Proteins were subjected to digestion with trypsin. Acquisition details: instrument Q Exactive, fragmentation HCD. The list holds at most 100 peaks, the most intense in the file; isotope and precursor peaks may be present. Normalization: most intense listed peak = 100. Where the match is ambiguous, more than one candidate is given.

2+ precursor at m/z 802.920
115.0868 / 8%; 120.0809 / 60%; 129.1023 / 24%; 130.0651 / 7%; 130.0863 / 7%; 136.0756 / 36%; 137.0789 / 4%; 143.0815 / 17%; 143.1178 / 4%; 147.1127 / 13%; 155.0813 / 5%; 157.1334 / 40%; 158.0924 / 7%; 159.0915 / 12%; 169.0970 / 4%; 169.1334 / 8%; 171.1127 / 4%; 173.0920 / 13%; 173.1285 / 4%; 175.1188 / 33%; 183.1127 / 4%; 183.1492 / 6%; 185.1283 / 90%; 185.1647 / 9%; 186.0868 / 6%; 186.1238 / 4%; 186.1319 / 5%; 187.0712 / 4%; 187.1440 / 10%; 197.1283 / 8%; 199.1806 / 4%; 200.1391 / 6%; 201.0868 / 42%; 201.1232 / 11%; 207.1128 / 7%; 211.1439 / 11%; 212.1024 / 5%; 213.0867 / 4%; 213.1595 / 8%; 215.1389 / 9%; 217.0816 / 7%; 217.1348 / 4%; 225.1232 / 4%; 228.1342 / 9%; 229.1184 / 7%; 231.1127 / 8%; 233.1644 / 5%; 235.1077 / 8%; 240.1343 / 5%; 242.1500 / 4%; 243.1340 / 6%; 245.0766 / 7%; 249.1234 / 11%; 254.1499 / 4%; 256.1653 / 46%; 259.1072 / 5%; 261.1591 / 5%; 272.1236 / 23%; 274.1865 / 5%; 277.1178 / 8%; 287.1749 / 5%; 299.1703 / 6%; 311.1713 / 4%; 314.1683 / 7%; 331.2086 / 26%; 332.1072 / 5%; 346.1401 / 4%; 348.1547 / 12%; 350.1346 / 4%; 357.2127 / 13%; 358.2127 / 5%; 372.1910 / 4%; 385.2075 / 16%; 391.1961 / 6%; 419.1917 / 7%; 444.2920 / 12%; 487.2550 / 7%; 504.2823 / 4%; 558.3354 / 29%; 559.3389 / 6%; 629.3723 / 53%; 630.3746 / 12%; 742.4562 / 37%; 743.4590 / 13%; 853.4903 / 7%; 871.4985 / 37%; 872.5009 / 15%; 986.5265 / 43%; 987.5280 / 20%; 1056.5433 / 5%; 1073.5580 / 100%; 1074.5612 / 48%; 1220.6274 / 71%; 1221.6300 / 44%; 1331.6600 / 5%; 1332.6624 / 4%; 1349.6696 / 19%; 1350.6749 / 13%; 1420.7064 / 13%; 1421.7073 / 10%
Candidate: LAGE[Methyl]YADELANLGVR (0.65) / something else (0.35)
Neutral mass: 1603.825 Da
Fragment matches: [(175.1188, "y1"), (274.1865, "y2"), (331.2086, "y3"), (444.2920, "y4"), (558.3354, "y5"), (629.3723, "y6"), (742.4562, "y7"), (871.4985, "y8"), (986.5265, "y9"), (1220.6274, "y11"), (1420.7064, "y13"), (185.1283, "b2"), (242.1500, "b3"), (385.2075, "b4"), (158.0924, "y1-17"), (853.4903, "y8-18"), (157.1334, "a2"), (357.2127, "a4"), (143.1178, "LG-28 internal"), (171.1127, "LG internal"), (173.0920, "GE[Methyl]-28 internal"), (186.0868, "AN internal"), (187.0712, "AD internal"), (200.1391, "NL-28 internal"), (201.0868, "GE[Methyl] internal"), (207.1128, "YA-28 internal"), (215.1389, "EL-28 internal"), (217.0816, "DE-28 internal"), (225.1232, "EL-18 internal"), (228.1342, "NL internal"), (235.1077, "YA internal"), (243.1340, "EL internal"), (245.0766, "DE internal"), (272.1236, "AGE[Methyl] internal"), (299.1703, "LAN internal"), (314.1683, "ELA internal"), (350.1346, "YAD internal"), (136.0756, "imm Y"), (137.0789, "imm Y M+1"), (358.2127, "a4 M+1"), (559.3389, "y5 M+1"), (630.3746, "y6 M+1"), (743.4590, "y7 M+1"), (872.5009, "y8 M+1"), (987.5280, "y9 M+1"), (1221.6300, "y11 M+1"), (1421.7073, "y13 M+1")]